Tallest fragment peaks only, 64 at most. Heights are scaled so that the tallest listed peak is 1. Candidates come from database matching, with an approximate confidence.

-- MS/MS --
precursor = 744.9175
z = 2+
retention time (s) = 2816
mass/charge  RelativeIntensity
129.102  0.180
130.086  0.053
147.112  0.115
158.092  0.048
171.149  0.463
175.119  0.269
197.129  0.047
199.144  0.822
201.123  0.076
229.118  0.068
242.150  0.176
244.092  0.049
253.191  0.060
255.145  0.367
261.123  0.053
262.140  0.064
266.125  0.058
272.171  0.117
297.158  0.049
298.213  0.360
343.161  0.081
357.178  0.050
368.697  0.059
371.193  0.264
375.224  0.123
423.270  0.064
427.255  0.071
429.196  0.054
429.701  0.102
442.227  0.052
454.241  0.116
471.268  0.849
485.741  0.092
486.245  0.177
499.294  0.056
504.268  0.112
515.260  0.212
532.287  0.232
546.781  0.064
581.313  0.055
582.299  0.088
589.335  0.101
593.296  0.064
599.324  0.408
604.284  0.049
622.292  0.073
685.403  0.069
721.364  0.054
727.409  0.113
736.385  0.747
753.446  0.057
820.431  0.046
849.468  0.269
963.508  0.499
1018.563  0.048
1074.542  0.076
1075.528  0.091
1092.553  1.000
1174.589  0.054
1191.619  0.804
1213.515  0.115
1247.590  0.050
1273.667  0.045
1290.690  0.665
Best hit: VVVVENLHQPAQR - 99%
Modified residues: none
Molecular formula: C65H109N21O19
Calculated mass: 1487.8209 Da
Share of listed intensity explained: 71%
Cleavages seen: 9 of 12
Source protein: Peptidase M14 domain-containing protein (g.25045, A0A1B6FQI7)
Location: 435-447
Neutral mass: 1487.820 Da
Peak assignments:
* 1092.553 = y9
* 471.268 = y4
* 199.144 = b2
* 1191.619 = y10
* 736.385 = y6
* 1290.690 = y11
* 963.508 = y8
* 171.149 = a2
* 599.324 = y5
* 298.213 = b3
* 849.468 = y7
* 175.119 = y1
* 454.241 = y4-NH3
* 1075.528 = y9-NH3
* 582.299 = y5-NH3
* 343.161 = int VEN
* 1074.542 = y9-H2O
* 201.123 = int VE-CO
* 427.255 = int VVVE
* 229.118 = int VE
* 546.781 = y9++
* 368.697 = y6++
* 266.125 = int HQ
* 753.446 = b7
* 1174.589 = y10-NH3
* 442.227 = int VVEN
* 357.178 = int ENL
* 297.158 = int QPA
* 244.092 = int EN
* 1018.563 = b9
* 158.092 = y1-NH3
* 1273.667 = y11-NH3

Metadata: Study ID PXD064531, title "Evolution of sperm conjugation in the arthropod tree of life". Experimental condition: organism: Cuerna striata; material: spermatostyles (pooled from several males); extract: SDS-PAGE gel slice, in-gel tryptic digest; fraction: gel slice 3. Digestion: trypsin. The spectra were recorded on Orbitrap Fusion Lumos.